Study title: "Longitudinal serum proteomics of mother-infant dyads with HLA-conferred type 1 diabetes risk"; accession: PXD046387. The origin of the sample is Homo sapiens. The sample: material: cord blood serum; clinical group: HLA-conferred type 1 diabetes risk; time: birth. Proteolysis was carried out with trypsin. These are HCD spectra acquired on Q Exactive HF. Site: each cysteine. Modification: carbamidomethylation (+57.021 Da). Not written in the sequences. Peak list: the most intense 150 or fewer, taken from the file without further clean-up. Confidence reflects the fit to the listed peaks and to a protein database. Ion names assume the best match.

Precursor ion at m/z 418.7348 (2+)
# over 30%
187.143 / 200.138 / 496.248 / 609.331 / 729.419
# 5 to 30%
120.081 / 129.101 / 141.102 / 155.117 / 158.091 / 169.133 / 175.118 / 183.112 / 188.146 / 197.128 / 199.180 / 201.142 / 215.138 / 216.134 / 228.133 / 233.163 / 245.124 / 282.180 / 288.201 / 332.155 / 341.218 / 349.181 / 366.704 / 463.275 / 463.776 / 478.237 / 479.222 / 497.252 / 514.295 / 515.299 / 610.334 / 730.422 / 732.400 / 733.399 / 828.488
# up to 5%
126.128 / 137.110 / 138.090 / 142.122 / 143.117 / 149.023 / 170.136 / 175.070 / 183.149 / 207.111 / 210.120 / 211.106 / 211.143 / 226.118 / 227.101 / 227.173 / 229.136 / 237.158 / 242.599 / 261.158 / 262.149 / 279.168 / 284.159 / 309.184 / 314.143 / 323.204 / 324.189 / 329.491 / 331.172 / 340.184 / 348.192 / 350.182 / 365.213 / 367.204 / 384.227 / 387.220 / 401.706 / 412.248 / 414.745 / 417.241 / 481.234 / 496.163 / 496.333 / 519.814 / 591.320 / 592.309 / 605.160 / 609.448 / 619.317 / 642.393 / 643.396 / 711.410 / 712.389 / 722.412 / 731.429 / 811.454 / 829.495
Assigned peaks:
| m/z | ion |
|---|---|
| 120.081 | imm F |
| 158.091 | y1-NH3 |
| 175.070 | int. SS |
| 175.118 | y1 |
| 199.180 | int. LL-CO |
| 200.138 | a2 |
| 201.142 | a2 M+1 |
| 210.120 | b2-H2O |
| 211.106 | b2-NH3 |
| 227.173 | int. LL |
| 228.133 | b2 |
| 229.136 | b2 M+1 |
| 233.163 | int. LF-CO |
| 245.124 | y2-NH3 |
| 261.158 | int. LF |
| 262.149 | y2 |
| 323.204 | b3-H2O |
| 324.189 | b3-NH3 |
| 331.172 | y3-H2O |
| 332.155 | y3-NH3 |
| 341.218 | b3 |
| 348.192 | int. LFS |
| 349.181 | y3 |
| 350.182 | y3 M+1 |
| 478.237 | y4-H2O |
| 479.222 | y4-NH3 |
| 496.248 | y4 |
| 497.252 | y4 M+1 |
| 591.320 | y5-H2O |
| 592.309 | y5-NH3 |
| 609.331 | y5 |
| 610.334 | y5 M+1 |
| 722.412 | y6 |
Interpretation: NLLFSSR
Assignment confidence: 99%
PTMs: none | Formula: C37H61N11O11 | Calculated mass: 835.4552 Da | Precursor mass error: -0.2 ppm | Share of listed intensity explained: 51% | Observed mass: 835.455 Da | Termini: one end was not made by the enzyme | Stretches of unproven order: none